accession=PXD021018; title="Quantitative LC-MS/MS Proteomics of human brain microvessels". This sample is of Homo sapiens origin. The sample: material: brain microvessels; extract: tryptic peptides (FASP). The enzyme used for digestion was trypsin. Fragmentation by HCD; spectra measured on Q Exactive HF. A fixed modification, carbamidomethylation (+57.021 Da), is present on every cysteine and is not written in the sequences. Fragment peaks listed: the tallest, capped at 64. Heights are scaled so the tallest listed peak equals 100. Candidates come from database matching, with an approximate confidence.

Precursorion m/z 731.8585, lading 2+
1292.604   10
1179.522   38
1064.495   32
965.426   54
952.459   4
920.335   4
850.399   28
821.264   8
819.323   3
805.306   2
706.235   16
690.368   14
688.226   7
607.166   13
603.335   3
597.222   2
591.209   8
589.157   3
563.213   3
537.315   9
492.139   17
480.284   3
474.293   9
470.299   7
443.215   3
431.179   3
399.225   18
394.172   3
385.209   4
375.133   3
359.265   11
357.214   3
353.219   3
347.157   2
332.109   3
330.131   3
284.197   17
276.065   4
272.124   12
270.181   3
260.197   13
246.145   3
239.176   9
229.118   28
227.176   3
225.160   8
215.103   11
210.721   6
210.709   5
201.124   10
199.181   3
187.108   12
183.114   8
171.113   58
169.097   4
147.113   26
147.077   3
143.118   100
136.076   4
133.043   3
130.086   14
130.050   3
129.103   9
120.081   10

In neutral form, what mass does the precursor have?
Subtract 1.00728 from the m/z and multiply the result by 2: 1461.702 Da.

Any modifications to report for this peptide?
No, nothing to report.

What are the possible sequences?
GLLDVDCSEDVIK
Estimated probability: 0.99

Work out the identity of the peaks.
y1-H2O 129.103, y1-NH3 130.086, imm C(cam) 133.043, a2 143.118, y1 147.113, b2 171.113, int(DV-CO) 187.108, int(LL-CO) 199.181, int(LD-CO) 201.124, int(DV) 215.103, int(LL) 227.176, int(LD) 229.118, y2 260.197, int(DC) 276.065, b3 284.197, int(DVD) 330.131, int(SED) 332.109, y3 359.265, int(VDC) 375.133, b4 399.225, int(SEDV) 431.179, int(LDVD) 443.215, y4 474.293, b5-H2O 480.284, int(DCSE) 492.139, y5 603.335, y6 690.368, y7 850.399, y8 965.426, y9 1064.495, y10 1179.522, y11 1292.604

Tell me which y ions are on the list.
y1, y2, y3, y4, y5, y6, y7, y8, y9, y10 and y11.

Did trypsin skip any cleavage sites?
No missed cleavages.

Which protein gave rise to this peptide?
Clathrin heavy chain 1 (CLTC, Q00610), residues 818 to 830.